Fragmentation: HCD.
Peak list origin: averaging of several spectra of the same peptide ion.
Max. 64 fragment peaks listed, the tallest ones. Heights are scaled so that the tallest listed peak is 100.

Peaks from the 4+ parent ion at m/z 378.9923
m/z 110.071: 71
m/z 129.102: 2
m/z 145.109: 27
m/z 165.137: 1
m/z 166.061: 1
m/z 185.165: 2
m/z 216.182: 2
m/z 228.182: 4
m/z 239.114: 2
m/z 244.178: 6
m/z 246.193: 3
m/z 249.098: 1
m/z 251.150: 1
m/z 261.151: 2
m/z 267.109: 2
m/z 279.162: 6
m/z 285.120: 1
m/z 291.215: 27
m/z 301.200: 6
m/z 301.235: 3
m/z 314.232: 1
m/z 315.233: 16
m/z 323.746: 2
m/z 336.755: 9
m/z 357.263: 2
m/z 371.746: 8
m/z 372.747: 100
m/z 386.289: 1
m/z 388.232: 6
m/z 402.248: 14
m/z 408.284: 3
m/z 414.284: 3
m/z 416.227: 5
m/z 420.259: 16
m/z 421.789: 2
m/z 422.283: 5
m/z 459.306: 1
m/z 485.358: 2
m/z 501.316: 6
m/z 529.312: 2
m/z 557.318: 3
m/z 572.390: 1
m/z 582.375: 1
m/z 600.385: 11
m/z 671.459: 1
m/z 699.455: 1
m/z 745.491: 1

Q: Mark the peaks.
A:
- 291.22: y1 +K[+144.1021]
- 420.26: y2 +E
- 557.32: y3 +H
- 279.16: y3^2
- 244.18: b1 +[+144.1021]-V
- 357.26: b2 +I
- 315.23: b3^2 +K[+144.1021]
- 372.75: b4^2 +D
- 422.28: b5^2 +V
- 402.25: y2-18
- 216.18: a1
- 239.11: int HE-28
- 249.10: int HE-18
- 251.15: int LH
- 267.11: int HE
- 386.29: int IK[+144.1021]
- 388.23: int K[+144.1021]D
- 501.32: int IK[+144.1021]D
- 600.39: int IK[+144.1021]DV
- 110.07: imm H
- 145.11: intact tag

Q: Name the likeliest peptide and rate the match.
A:
- [+144.1021]-VIK[+144.1021]DVLHEK[+144.1021] | 0.99